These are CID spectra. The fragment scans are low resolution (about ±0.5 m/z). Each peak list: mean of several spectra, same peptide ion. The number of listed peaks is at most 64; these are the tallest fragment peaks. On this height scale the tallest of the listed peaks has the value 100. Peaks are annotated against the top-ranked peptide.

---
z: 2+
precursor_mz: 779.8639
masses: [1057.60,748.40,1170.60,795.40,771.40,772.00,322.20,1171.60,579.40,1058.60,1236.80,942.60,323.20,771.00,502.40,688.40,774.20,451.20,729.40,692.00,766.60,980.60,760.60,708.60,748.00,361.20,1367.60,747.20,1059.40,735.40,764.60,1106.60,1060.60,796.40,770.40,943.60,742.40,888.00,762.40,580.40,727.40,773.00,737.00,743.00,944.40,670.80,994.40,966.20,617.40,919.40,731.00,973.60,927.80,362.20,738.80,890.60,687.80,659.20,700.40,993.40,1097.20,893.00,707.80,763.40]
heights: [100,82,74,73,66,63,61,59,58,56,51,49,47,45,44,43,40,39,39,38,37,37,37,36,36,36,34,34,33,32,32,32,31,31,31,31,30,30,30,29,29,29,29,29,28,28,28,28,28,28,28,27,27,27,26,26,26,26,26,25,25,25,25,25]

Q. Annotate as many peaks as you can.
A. [(322.20, "y2"), (451.20, "y3"), (502.40, "b5"), (579.40, "y4"), (580.40, "y4 isotope"), (617.40, "b6"), (687.80, "y11++"), (708.60, "y5"), (764.60, "b7"), (771.00, "p-H2O++"), (795.40, "y6"), (796.40, "y6 isotope"), (942.60, "y7"), (943.60, "y7 isotope"), (980.60, "b9"), (1057.60, "y8"), (1058.60, "y8 isotope"), (1170.60, "y9"), (1171.60, "y9 isotope")]

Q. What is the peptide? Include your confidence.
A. LAGFLDM(ox)SEQEFR (0.99)

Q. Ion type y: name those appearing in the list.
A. y2, y3, y4, y5, y6, y7, y8, y9 and y11.

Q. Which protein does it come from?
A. Eukaryotic translation initiation factor 3 subunit L (eif3l, Q7T2A5), residues 474 to 486.

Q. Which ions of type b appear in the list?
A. b5, b6, b7 and b9.

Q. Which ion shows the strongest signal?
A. You are looking at y8 at m/z 1057.60, which corresponds to the last 8 residues (DMSEQEFR), charge 1+.